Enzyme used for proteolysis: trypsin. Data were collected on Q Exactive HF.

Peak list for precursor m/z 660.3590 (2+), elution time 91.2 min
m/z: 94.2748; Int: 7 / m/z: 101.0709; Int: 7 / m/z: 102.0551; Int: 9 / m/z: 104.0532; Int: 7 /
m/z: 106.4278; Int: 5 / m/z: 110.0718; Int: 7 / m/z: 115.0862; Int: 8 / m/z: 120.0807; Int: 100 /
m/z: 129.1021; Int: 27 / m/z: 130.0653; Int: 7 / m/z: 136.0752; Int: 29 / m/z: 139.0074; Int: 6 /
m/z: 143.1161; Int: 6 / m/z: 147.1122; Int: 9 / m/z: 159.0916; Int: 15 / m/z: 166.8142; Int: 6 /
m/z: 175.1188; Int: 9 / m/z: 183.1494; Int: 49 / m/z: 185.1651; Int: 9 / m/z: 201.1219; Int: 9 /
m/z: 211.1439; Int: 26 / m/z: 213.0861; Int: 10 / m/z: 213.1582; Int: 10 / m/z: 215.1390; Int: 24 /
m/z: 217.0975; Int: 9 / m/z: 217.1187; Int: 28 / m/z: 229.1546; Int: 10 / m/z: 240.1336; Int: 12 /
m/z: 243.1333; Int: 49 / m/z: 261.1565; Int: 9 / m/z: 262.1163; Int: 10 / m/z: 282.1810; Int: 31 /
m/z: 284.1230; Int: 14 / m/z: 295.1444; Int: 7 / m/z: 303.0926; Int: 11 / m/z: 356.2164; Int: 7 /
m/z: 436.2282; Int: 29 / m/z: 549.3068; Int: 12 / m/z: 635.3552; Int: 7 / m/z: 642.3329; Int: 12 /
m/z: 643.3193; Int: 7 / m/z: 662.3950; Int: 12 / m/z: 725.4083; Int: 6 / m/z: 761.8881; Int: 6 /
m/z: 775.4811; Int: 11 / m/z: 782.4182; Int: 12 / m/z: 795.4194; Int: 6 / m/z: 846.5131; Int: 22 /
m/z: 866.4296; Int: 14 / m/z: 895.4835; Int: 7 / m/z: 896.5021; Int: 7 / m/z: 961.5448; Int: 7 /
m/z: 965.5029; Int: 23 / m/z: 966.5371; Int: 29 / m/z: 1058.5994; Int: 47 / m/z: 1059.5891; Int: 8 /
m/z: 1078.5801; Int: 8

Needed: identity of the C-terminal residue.
R (arginine).

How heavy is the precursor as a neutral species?
1318.703 Da, calculated as (m/z − 1.00728) × 2.

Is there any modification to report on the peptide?
Nope.

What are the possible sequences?
FNPDALLIGFGR (0.99)

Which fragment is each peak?
immonium F at 120.0807; y1 at 175.1188; b2 at 262.1163; PDA internal at 284.1230; y4 at 436.2282; y5 at 549.3068; y6 at 662.3950; y7 at 775.4811; y8 at 846.5131; y9 at 961.5448; y10 at 1058.5994

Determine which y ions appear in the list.
y1, y4, y5, y6, y7, y8, y9 and y10.

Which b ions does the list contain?
b2.